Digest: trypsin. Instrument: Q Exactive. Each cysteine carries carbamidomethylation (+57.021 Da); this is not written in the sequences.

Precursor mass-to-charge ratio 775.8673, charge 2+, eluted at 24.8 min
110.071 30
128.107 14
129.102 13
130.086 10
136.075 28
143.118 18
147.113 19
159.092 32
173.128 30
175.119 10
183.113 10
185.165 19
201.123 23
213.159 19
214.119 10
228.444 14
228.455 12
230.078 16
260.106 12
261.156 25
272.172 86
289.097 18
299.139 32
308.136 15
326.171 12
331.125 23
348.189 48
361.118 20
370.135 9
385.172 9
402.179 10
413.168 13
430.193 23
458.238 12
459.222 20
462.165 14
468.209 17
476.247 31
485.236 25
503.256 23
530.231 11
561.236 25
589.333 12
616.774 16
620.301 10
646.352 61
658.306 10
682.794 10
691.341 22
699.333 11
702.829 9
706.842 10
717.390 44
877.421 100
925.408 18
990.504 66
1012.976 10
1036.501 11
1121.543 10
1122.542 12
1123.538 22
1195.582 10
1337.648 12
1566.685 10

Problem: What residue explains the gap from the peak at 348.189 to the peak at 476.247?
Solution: A residue mass of 128.059, that of glutamine (Q), matches the observed gap of 128.058.

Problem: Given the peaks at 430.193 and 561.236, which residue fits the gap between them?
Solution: The separation is 131.043, consistent with methionine (M) at residue mass 131.040.

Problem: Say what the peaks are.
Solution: 129.102 y1-H2O; 130.086 y1-NH3; 147.113 y1; 173.128 a2; 183.113 b2-H2O; 201.123 b2; 230.078 int DN; 261.156 y3; 289.097 int CAG; 331.125 int TDN; 348.189 y4; 361.118 int DNM; 402.179 int LCAG; 413.168 b4-NH3; 430.193 b4; 458.238 y5-H2O; 459.222 y5-NH3; 462.165 int TDNM; 476.247 y5; 561.236 b5; 589.333 y6; 646.352 y7; 717.390 y8; 877.421 y9; 990.504 y10; 1121.543 y11; 1122.542 y11 isotope

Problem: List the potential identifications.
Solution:
1) VTDNMLCAGLQSGGK: 99%